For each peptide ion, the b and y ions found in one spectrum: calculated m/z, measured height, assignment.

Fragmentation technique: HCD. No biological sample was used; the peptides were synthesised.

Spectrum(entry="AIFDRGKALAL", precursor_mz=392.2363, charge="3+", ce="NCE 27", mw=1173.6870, mass=[132.102, 185.128, 203.139, 364.742, 394.724, 422.256, 430.243, 486.785, 495.790, 552.332, 788.441, 859.478], y=[90, 170, 120, 50, 110, 40, 180, 50, 999, 130, 100, 70], ann=["y1", "b2", "y2", "y7++", "b7++", "y8++", "b8++", "b9++", "y9++", "y10++", "b7", "b8"])

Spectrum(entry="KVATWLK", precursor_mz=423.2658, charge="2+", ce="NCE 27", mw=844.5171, mass=[147.113, 228.171, 260.197, 299.208, 400.255, 446.276, 547.324, 586.335, 618.361, 699.419, 717.429], y=[444, 62, 197, 25, 25, 111, 111, 136, 999, 160, 703], ann=["y1", "b2", "y2", "b3", "b4", "y3", "y4", "b5", "y5", "b6", "y6"])

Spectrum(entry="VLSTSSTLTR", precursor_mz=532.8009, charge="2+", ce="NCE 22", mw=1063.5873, mass=[175.119, 213.160, 276.167, 300.192, 389.251, 401.239, 426.725, 483.267, 488.271, 490.298, 577.330, 664.362, 765.410, 852.442, 965.526], y=[10, 480, 30, 70, 30, 10, 60, 70, 20, 60, 100, 120, 130, 999, 50], ann=["y1", "b2", "y2", "b3", "y3", "b4", "y8++", "y9++", "b5", "y4", "y5", "y6", "y7", "y8", "y9"])

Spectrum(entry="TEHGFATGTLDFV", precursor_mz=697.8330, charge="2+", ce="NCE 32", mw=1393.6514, mass=[118.086, 265.155, 368.156, 425.178, 451.704, 565.759, 572.246, 643.283, 744.331, 801.353, 902.400, 1015.484, 1130.511, 1277.580], y=[210, 659, 190, 80, 90, 50, 260, 390, 210, 150, 360, 120, 999, 50], ann=["y1", "y2", "b3", "b4", "b9++", "b11++", "b5", "b6", "b7", "b8", "b9", "b10", "b11", "b12"])

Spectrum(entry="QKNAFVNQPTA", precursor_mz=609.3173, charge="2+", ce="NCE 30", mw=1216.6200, mass=[191.103, 257.161, 288.155, 371.204, 401.714, 416.214, 442.241, 465.743, 530.257, 589.309, 629.325, 688.378, 802.421, 930.479], y=[140, 20, 999, 30, 40, 50, 30, 50, 30, 50, 30, 70, 70, 150], ann=["y2", "b2", "y3", "b3", "b7++", "y4", "b4", "b8++", "y5", "b5", "y6", "b6", "b7", "b8"])

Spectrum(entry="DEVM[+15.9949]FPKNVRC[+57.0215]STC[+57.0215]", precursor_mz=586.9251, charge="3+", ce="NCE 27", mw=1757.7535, mass=[179.048, 245.077, 280.096, 344.145, 491.181, 512.737, 561.263, 616.808, 634.797, 638.249, 683.260, 708.315, 740.340, 757.849, 790.863, 822.371, 896.371, 1024.466, 1121.519, 1268.587], y=[380, 559, 40, 90, 50, 40, 260, 20, 280, 20, 50, 659, 40, 999, 130, 40, 50, 10, 70, 20], ann=["y1", "b2", "y2", "b3", "b4", "y8++", "y9++", "b10++", "y10++", "b5", "y5", "y11++", "b12++", "y12++", "b13++", "y13++", "y7", "y8", "y9", "y10"])